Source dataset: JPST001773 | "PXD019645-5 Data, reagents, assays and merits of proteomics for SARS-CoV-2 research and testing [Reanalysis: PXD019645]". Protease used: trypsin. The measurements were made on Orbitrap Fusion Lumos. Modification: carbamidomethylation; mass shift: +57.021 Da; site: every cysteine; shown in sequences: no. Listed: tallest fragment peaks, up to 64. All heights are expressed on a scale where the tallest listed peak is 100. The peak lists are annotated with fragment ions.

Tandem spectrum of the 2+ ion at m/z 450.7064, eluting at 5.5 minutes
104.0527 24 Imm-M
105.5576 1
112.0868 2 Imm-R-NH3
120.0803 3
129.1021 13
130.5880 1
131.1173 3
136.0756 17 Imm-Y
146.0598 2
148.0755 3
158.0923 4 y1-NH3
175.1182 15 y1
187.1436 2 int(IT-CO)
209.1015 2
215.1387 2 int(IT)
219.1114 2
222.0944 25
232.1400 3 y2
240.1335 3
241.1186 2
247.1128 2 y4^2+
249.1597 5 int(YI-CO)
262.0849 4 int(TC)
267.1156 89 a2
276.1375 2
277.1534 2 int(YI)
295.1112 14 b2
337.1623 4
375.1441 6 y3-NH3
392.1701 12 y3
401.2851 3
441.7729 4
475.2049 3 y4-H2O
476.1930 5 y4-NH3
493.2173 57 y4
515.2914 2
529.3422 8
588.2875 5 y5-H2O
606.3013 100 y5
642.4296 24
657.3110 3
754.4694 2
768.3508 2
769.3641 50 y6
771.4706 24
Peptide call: MYITCGR
Match confidence: firm
Modifications: only the fixed ones
Error: -1.2 ppm
Explained intensity: 75%
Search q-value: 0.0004
Precursor neutral mass: 899.398 Da
Residues the ladder does not order: none